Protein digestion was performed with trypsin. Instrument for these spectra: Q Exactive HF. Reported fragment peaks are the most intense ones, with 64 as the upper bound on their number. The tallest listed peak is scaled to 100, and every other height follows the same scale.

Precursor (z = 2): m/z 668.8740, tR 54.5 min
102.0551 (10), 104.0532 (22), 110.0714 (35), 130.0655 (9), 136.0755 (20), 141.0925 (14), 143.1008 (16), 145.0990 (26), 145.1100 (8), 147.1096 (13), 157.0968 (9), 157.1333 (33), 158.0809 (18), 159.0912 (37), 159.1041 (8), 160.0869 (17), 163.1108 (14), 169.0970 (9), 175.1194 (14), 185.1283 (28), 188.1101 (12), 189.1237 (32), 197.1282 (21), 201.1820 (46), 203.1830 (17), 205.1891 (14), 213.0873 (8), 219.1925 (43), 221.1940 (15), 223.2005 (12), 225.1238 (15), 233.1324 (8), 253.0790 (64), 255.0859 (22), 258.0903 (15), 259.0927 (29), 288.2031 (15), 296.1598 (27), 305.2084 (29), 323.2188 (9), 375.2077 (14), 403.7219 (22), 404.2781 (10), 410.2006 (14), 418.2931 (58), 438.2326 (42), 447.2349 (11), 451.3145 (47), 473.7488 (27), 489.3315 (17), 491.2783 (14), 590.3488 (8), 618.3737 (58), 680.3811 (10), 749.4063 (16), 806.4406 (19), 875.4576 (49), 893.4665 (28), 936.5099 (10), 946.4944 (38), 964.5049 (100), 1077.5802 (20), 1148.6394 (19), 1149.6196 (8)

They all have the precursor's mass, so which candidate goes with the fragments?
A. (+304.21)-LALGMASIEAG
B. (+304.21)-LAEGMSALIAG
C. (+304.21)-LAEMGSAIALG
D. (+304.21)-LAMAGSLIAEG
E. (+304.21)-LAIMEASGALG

(C)

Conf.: 99%
Explained peaks:
964.5049 → b7
418.2931 → b1
618.3737 → b3
875.4576 → b6-H2O
946.4944 → b7-H2O
189.1237 → y2
893.4665 → b6
104.0532 → immonium M
1077.5802 → b8
806.4406 → b5
1148.6394 → b9
489.3315 → b2
749.4063 → b4
936.5099 → a7
102.0551 → immonium E